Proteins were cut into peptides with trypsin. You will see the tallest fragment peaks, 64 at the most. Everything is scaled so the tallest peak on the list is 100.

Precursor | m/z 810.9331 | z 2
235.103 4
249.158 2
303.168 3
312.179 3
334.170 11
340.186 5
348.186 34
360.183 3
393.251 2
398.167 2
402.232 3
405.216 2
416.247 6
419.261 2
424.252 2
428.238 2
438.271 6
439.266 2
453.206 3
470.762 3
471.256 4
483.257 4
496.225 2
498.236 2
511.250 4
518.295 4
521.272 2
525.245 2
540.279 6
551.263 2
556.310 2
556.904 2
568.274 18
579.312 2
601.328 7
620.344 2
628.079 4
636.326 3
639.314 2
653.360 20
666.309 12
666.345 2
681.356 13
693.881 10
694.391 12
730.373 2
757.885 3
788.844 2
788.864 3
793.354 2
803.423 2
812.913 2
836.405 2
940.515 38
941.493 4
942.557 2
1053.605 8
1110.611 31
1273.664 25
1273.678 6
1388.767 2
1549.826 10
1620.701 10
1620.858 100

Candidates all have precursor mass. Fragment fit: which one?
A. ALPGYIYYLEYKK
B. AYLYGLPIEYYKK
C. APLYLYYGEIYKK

B = AYLYGLPIEYYKK. Ion matches (b and y): 3 for A, 14 for B and 3 for C.

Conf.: 99%
Marked peaks: y3 = 438.271 | y4 = 601.328 | y5 = 730.373 | y7 = 940.515 | y7++ = 470.762 | y8 = 1053.605 | y9 = 1110.611 | y10 = 1273.678 | y11++ = 693.881 | y12 = 1549.826 | b2 = 235.103 | b3 = 348.186 | b4 = 511.250 | b5 = 568.274 | b6 = 681.356 | y8-H2O++ = 518.295 | a4 = 483.257 | a5 = 540.279 | a6 = 653.360 | parent = 1620.858 | PIE internal = 340.186 | PIEYY internal = 666.309